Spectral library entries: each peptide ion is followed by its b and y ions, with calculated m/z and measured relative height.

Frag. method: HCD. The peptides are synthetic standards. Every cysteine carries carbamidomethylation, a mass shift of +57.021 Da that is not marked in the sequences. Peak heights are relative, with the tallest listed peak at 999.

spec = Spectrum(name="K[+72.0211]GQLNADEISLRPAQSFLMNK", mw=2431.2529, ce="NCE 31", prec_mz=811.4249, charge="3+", peak_list=[(147.113, 481, "y1"), (258.145, 512, "b2"), (261.156, 572, "y2"), (386.203, 999, "b3"), (392.196, 341, "y3"), (434.223, 14, "y7++"), (464.722, 7, "b8++"), (499.287, 201, "b4"), (505.280, 133, "y4"), (613.330, 95, "b5"), (652.349, 49, "y5"), (696.377, 67, "y12++"), (699.373, 10, "b12++"), (739.381, 56, "y6"), (752.919, 73, "y13++"), (799.394, 14, "b7"), (817.440, 467, "y14++"), (867.439, 78, "y7"), (874.954, 210, "y15++"), (890.963, 74, "b16++"), (910.472, 231, "y16++"), (928.437, 13, "b8"), (967.494, 731, "y17++"), (1021.039, 28, "b18++"), (1024.036, 405, "y18++"), (1035.529, 161, "y9"), (1041.521, 8, "b9"), (1086.560, 10, "b19++"), (1088.065, 245, "y19++"), (1116.576, 345, "y20++"), (1128.553, 43, "b10"), (1143.581, 8, "b20++"), (1191.630, 42, "y10"), (1304.714, 68, "y11"), (1391.746, 44, "y12"), (1397.738, 5, "b12"), (1494.791, 14, "b13"), (1504.830, 42, "y13")])

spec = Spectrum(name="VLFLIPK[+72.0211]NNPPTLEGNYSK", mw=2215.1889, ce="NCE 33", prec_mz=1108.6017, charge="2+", peak_list=[(147.113, 238, "y1"), (213.160, 509, "b2"), (234.145, 115, "y2"), (360.228, 999, "b3"), (473.312, 161, "b4"), (511.251, 121, "y4"), (568.273, 158, "y5"), (1105.552, 856, "y10"), (1630.807, 281, "y14")])

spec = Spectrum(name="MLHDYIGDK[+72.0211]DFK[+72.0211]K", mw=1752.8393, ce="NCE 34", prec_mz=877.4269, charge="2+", peak_list=[(147.113, 704, "y1"), (245.132, 128, "b2"), (347.229, 905, "y2"), (382.191, 801, "b3"), (494.297, 516, "y3"), (497.218, 693, "b4"), (609.324, 345, "y4"), (660.281, 548, "b5"), (755.365, 712, "y11++"), (773.365, 371, "b6"), (809.440, 449, "y5"), (811.907, 118, "y12++"), (924.467, 225, "y6"), (945.413, 243, "b8"), (981.489, 999, "y7"), (1094.573, 468, "y8"), (1257.636, 584, "y9"), (1260.557, 160, "b10"), (1372.663, 641, "y10")])

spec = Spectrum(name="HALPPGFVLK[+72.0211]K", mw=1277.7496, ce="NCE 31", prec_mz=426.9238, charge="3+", peak_list=[(147.113, 999, "y1"), (209.103, 415, "b2"), (210.124, 75, "b4++"), (258.650, 105, "b5++"), (280.194, 96, "y4++"), (322.187, 858, "b3"), (347.229, 505, "y2"), (419.240, 327, "b4"), (430.766, 32, "y7++"), (460.313, 649, "y3"), (559.381, 565, "y4"), (573.314, 641, "b6"), (706.450, 49, "y5"), (720.383, 263, "b7"), (763.471, 138, "y6"), (819.451, 16, "b8"), (860.524, 58, "y7")])

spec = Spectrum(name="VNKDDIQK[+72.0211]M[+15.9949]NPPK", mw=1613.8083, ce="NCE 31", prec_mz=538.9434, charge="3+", peak_list=[(147.113, 881, "y1"), (171.113, 560, "y3++"), (214.119, 51, "b2"), (228.134, 56, "y4++"), (244.166, 353, "y2"), (286.637, 37, "b5++"), (301.652, 36, "y5++"), (341.218, 999, "y3"), (401.710, 50, "y6++"), (455.261, 227, "y4"), (572.267, 236, "b5"), (602.297, 251, "y5"), (685.352, 314, "b6"), (701.356, 183, "y11++"), (734.859, 46, "b12++"), (758.377, 345, "y12++"), (802.413, 370, "y6"), (813.410, 122, "b7"), (930.471, 70, "y7"), (1043.555, 56, "y8"), (1158.582, 22, "y9"), (1273.609, 9, "y10"), (1274.604, 38, "b10")])

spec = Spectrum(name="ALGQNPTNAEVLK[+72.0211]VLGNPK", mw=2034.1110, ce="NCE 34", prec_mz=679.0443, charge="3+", peak_list=[(147.113, 531, "y1"), (185.128, 251, "b2"), (242.150, 86, "b3"), (244.166, 999, "y2"), (358.208, 237, "y3"), (415.230, 748, "y4"), (470.795, 89, "y8++"), (484.251, 185, "b5"), (528.314, 502, "y5"), (627.382, 488, "y6"), (682.352, 123, "b7"), (827.499, 384, "y7"), (940.583, 147, "y8"), (996.474, 208, "b10"), (1095.543, 110, "b11")])

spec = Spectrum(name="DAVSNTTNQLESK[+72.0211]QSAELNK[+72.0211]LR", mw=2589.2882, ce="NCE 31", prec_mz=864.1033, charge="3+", peak_list=[(175.119, 624, "y1"), (187.071, 558, "b2"), (286.140, 342, "b3"), (288.203, 386, "y2"), (373.172, 109, "b4"), (487.215, 46, "b5"), (488.319, 171, "y3"), (501.783, 26, "y8++"), (588.262, 51, "b6"), (602.362, 332, "y4"), (715.446, 508, "y5"), (844.489, 517, "y6"), (915.526, 614, "y7"), (931.412, 58, "b9"), (938.432, 4, "b17++"), (951.500, 111, "y15++"), (1002.558, 999, "y8"), (1044.496, 133, "b10"), (1130.616, 671, "y9"), (1173.538, 18, "b11"), (1330.733, 66, "y10"), (1417.765, 123, "y11"), (1546.807, 54, "y12"), (1588.745, 10, "b14"), (1659.891, 12, "y13")])